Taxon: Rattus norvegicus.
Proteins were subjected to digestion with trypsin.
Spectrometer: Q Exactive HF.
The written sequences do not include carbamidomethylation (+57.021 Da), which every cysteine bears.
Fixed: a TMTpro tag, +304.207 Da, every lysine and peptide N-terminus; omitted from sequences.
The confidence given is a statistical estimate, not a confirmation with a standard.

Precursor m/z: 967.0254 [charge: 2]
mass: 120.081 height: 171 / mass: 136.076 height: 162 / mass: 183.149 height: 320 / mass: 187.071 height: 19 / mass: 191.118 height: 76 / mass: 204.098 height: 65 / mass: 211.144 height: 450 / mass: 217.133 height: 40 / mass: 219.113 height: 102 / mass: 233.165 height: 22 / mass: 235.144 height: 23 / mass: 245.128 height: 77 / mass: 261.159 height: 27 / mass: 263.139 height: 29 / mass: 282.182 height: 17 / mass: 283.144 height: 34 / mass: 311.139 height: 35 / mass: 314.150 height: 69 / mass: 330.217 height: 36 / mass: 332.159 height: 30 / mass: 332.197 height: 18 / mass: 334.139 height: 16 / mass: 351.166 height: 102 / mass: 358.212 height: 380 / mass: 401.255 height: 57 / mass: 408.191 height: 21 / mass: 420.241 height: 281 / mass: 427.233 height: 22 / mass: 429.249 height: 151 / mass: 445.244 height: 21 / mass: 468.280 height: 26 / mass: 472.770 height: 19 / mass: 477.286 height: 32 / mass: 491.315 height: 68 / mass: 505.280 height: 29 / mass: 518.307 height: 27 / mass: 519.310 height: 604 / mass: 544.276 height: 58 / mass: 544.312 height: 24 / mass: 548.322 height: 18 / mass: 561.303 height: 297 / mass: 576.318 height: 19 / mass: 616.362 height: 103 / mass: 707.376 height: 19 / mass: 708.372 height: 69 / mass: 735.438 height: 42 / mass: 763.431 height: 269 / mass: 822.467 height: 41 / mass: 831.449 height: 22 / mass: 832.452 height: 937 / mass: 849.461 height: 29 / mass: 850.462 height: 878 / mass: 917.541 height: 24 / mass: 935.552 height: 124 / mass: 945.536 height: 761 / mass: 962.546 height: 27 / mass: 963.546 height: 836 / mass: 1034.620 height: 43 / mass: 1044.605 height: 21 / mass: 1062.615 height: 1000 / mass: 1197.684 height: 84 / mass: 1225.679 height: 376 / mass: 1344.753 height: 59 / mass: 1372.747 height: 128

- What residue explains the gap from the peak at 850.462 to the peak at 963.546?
  Observed difference: 113.084. Matching residue: leucine or isoleucine (L/I). Residue mass: 113.084.

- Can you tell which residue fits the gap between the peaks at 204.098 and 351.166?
  The observed gap, 147.068, agrees with the residue mass of phenylalanine (F), 147.068.

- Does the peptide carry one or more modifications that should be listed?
  Modifications to report: none.

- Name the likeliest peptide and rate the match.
  DVPFSIVYFPLFAN (near certain, 99%)

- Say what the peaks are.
    1062.615 b_7
  832.452 b_5-H2O
  850.462 b_5
  963.546 b_6
  945.536 b_6-H2O
  519.310 b_2
  211.144 internal PL
  358.212 internal FPL
  1225.679 b_8
  183.149 internal PL-CO
  561.303 y_5
  420.241 b_1
  763.431 b_4
  120.081 F immonium
  136.076 Y immonium
  429.249 internal PLFA
  1372.747 b_9
  935.552 a_6
  616.362 b_3
  351.166 y_3
  219.113 internal FA
  1197.684 a_8
  245.128 internal PF
  191.118 internal FA-CO
  314.150 internal PFS-H2O
  708.372 y_6
  491.315 a_2
  204.098 y_2
  1344.753 a_9
  544.276 y_5-NH3
  1034.620 a_7
  735.438 a_4
  822.467 a_5
  217.133 internal PF-CO
  311.139 internal YF
  283.144 internal YF-CO
  332.159 internal PFS
  263.139 internal VY
  505.280 internal FPLF
  261.159 internal LF
  544.312 internal PFSIV
  235.144 internal VY-CO
  233.165 internal LF-CO
  445.244 internal PFSI
  1044.605 b_7-H2O
  408.191 internal YFP
  707.376 internal PFSIVY
  187.071 y_2-NH3
  332.197 internal LFA
  334.139 y_3-NH3

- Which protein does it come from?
  Mitochondrial glutamate carrier 1 (Slc25a22, A0A0G2K5L2), residues 197 to 210.

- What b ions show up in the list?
  b1, b2, b3, b4, b5, b6, b7, b8 and b9.

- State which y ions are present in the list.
  y2, y3, y5 and y6.